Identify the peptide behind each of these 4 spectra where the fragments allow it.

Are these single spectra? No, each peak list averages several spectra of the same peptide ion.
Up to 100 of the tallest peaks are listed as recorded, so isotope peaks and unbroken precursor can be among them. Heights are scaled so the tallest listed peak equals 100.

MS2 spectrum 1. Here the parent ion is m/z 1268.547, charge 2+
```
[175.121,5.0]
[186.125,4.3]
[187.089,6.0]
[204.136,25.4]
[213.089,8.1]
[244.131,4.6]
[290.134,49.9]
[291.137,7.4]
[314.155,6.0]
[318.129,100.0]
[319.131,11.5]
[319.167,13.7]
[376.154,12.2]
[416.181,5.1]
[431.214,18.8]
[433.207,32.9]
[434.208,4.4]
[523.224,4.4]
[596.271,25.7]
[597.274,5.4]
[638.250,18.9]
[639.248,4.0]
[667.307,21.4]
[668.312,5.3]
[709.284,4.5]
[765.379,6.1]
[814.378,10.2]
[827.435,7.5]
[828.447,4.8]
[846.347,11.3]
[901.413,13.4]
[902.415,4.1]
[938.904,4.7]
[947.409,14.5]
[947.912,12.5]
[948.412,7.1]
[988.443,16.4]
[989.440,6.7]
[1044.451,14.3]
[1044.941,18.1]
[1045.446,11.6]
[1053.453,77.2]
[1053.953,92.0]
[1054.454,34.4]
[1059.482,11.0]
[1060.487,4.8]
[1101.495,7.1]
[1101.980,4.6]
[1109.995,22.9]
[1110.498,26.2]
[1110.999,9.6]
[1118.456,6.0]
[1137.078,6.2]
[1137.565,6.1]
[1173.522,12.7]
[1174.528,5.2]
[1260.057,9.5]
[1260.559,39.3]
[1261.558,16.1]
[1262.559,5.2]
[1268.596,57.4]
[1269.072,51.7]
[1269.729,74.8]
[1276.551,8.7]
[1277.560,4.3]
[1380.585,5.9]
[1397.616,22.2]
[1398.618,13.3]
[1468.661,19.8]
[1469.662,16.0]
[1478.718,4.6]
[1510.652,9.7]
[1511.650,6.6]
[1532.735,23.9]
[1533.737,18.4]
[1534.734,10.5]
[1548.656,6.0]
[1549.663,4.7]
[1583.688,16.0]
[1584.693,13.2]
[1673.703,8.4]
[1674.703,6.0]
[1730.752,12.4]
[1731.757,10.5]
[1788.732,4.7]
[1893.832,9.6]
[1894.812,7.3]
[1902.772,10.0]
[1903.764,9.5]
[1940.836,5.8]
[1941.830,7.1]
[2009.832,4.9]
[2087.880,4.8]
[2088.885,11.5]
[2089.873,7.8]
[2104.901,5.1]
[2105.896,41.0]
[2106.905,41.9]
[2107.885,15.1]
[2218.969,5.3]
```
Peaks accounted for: [(204.136, "y2 +GK"), (319.167, "y3 +D"), (433.207, "y4 +N"), (596.271, "y5 +Y"), (667.307, "y6 +A"), (814.378, "y7 +F"), (901.413, "y8 +S"), (988.443, "y9 +S"), (1059.482, "y10 +A"), (1173.522, "y11 +N"), (1260.559, "y12 +S"), (1397.616, "y13 +H"), (1468.661, "y14 +A"), (1583.688, "y15 +D"), (1730.752, "y16 +F"), (1893.832, "y17 +Y"), (947.409, "y17++"), (2105.896, "y19 +PD"), (1053.453, "y19++"), (2218.969, "y20 +L"), (1109.995, "y20++"), (318.129, "b2 +MW"), (431.214, "b3 +L"), (1276.551, "b10"), (1548.656, "b13 +SNA"), (1940.836, "b17"), (186.125, "y2-H2O"), (416.181, "y4-NH3"), (1380.585, "y13-NH3"), (938.904, "y17-NH3++"), (2087.880, "y19-H2O"), (2088.885, "y19-NH3"), (1044.451, "y19-H2O++"), (290.134, "a2"), (213.089, "PD internal"), (376.154, "PDY internal"), (523.224, "PDYF internal"), (638.250, "PDYFD internal"), (709.284, "PDYFDA internal"), (291.137, "a2 M+1"), (319.131, "b2 M+1"), (434.208, "y4 M+1"), (597.274, "y5 M+1"), (639.248, "PDYFD internal M+1"), (668.312, "y6 M+1"), (902.415, "y8 M+1"), (947.912, "y17++ M+1"), (948.412, "y17++ M+2"), (989.440, "y9 M+1"), (1044.941, "y19-H2O++ M+1"), (1045.446, "y19-H2O++ M+2"), (1053.953, "y19++ M+1"), (1054.454, "y19++ M+2"), (1060.487, "y10 M+1"), (1110.498, "y20++ M+1"), (1110.999, "y20++ M+2"), (1174.528, "y11 M+1"), (1261.558, "y12 M+1"), (1262.559, "y12 M+2"), (1277.560, "b10 M+1"), (1398.618, "y13 M+1"), (1469.662, "y14 M+1"), (1549.663, "b13 M+1"), (1584.693, "y15 M+1"), (1731.757, "y16 M+1"), (1894.812, "y17 M+1"), (1941.830, "b17 M+1"), (2089.873, "y19-NH3 M+1"), (2106.905, "y19 M+1"), (2107.885, "y19 M+2")]
Sequences that fit:
1. MWLPDYFDAHSNASSFAYNDGK | very strong, 99%

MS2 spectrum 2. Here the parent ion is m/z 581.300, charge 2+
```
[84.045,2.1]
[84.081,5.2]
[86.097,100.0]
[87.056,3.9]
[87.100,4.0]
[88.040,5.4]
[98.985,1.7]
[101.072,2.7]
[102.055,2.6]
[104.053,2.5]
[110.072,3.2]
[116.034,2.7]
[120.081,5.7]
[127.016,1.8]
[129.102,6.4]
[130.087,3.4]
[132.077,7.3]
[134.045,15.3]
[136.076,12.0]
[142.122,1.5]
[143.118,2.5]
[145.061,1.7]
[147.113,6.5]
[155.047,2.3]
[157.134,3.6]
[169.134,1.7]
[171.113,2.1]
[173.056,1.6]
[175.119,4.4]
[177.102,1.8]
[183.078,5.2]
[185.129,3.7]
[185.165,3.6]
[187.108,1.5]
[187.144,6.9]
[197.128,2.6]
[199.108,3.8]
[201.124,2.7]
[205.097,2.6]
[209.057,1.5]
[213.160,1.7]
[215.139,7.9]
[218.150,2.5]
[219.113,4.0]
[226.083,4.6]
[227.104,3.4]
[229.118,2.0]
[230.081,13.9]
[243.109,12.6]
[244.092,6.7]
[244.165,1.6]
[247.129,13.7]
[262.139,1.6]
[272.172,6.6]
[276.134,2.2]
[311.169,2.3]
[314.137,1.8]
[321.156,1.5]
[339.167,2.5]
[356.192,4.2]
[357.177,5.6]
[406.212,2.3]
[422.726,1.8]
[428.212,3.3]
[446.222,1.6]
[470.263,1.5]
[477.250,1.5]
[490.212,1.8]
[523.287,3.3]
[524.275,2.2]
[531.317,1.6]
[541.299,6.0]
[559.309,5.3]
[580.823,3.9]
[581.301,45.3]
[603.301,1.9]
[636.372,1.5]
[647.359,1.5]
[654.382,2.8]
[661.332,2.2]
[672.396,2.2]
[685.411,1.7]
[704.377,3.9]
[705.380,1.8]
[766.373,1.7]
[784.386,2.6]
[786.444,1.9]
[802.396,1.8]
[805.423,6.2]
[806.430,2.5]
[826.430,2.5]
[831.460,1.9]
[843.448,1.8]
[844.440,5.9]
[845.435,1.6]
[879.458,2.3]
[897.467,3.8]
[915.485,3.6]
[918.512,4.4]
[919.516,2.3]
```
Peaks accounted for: [(147.113, "y1 +K"), (218.150, "y2 +A"), (406.212, "y4 +GM"), (477.250, "y5 +A"), (647.359, "y7 +GL"), (704.377, "y8 +G"), (805.423, "y9 +T"), (918.512, "y10 +L"), (244.092, "b2 +N(deam)Q"), (357.177, "b3 +L"), (129.102, "y1-H2O"), (130.087, "y1-NH3"), (201.124, "y2-NH3"), (226.083, "b2-H2O"), (339.167, "b3-H2O"), (88.040, "a1"), (581.301, "prec++"), (84.045, "immonium Q-NH3"), (84.081, "immonium K-NH3"), (86.097, "immonium L/I"), (101.072, "immonium Q"), (104.053, "immonium M"), (87.100, "immonium L/I M+1"), (705.380, "y8 M+1"), (806.430, "y9 M+1"), (919.516, "y10 M+1")]
Sequences that fit:
1. N(deam)QLTGGLAGMAK | very strong, 99%

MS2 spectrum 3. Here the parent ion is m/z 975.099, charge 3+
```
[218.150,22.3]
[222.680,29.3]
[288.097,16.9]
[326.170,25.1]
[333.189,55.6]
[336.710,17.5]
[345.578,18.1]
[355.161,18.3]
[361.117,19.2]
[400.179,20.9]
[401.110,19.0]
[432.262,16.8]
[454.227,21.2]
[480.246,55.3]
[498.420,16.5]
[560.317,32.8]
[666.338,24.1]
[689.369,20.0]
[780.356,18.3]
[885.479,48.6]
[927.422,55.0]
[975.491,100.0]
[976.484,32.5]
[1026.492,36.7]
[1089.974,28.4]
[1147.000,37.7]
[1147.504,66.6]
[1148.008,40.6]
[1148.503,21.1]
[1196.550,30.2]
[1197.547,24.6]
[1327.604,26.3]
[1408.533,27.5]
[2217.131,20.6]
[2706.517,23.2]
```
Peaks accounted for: [(333.189, "y2 +WK"), (432.262, "y3 +V"), (560.317, "y4 +Q"), (689.369, "y5 +E"), (885.479, "y7 +PV"), (1089.974, "y18++"), (1147.504, "y19++ +D"), (361.117, "b3 +MNN(deam)"), (401.110, "b4-NH3"), (326.170, "PVE internal"), (400.179, "NN(deam)GL internal"), (454.227, "PVEQ internal"), (1148.008, "y19++ M+1"), (1148.503, "y19++ M+2")]
Sequences that fit:
1. MNN(deam)GLVDASDFDDERN(deam)GWPVEQVWK | weak, 50%
2. MN(deam)NGLVDASDFDDERN(deam)GWPVEQVWK | weak, 40%

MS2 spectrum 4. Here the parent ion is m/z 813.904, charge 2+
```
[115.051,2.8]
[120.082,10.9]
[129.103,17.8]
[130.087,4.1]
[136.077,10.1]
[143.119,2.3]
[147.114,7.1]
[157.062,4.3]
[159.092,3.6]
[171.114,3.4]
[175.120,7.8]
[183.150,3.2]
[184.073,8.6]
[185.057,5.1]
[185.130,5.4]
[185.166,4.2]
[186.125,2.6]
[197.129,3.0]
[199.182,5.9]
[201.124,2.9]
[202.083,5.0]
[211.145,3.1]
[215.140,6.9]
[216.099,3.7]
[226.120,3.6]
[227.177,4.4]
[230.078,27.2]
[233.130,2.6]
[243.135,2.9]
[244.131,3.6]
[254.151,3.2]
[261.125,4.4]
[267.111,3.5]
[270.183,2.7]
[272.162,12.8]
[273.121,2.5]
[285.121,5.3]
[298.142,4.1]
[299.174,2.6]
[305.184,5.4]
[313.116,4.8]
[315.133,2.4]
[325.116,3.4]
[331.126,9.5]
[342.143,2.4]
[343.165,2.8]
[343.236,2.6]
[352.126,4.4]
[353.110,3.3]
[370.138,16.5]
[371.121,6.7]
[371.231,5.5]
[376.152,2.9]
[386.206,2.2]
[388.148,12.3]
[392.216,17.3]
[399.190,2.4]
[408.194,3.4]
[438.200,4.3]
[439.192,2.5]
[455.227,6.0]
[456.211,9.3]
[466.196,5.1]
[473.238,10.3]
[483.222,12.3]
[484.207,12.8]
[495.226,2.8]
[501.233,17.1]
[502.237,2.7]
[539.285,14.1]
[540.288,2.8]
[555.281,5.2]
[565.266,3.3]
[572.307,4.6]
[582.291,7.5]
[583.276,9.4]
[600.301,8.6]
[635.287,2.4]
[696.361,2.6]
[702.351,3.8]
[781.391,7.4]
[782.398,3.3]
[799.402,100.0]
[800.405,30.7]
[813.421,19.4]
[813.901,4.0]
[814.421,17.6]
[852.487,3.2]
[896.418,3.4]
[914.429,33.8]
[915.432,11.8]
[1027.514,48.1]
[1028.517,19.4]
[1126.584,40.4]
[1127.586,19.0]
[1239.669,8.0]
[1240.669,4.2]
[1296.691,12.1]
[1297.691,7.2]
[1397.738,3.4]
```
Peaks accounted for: [(147.114, "y1 +K"), (305.184, "y3 +GT"), (392.216, "y4 +S"), (539.285, "y5 +F"), (702.351, "y6 +Y"), (799.402, "y7 +P"), (914.429, "y8 +D"), (1027.514, "y9 +I"), (1126.584, "y10 +V"), (1239.669, "y11 +L"), (1296.691, "y12 +G"), (1397.738, "y13 +T"), (230.078, "b2 +NN(deam)"), (331.126, "b3 +T"), (388.148, "b4 +G"), (501.233, "b5 +L"), (600.301, "b6 +V"), (129.103, "y1-H2O"), (130.087, "y1-NH3"), (781.391, "y7-H2O"), (896.418, "y8-H2O"), (555.281, "y10-NH3++"), (313.116, "b3-H2O"), (370.138, "b4-H2O"), (371.121, "b4-NH3"), (483.222, "b5-H2O"), (484.207, "b5-NH3"), (582.291, "b6-H2O"), (583.276, "b6-NH3"), (696.361, "b7-NH3"), (202.083, "a2"), (473.238, "a5"), (572.307, "a6"), (813.901, "prec++"), (143.119, "GL-CO internal"), (171.114, "GL internal"), (233.130, "PY-CO internal"), (254.151, "TGL-H2O internal"), (261.125, "PY internal"), (270.183, "GLV internal"), (272.162, "TGL internal"), (371.231, "TGLV internal"), (376.152, "DPY internal"), (408.194, "PYF internal"), (495.226, "PYFS internal"), (120.082, "immonium F"), (136.077, "immonium Y"), (502.237, "b5 M+1"), (540.288, "y5 M+1"), (782.398, "y7-H2O M+1"), (800.405, "y7 M+1"), (915.432, "y8 M+1"), (1028.517, "y9 M+1"), (1127.586, "y10 M+1"), (1240.669, "y11 M+1"), (1297.691, "y12 M+1")]
Sequences that fit:
1. NN(deam)TGLVIDPYFSGTK | strong, 90%
2. N(deam)NTGLVIDPYFSGTK | very weak, 10%

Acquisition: The sample originates from Escherichia coli. MS/MS fragmentation: HCD.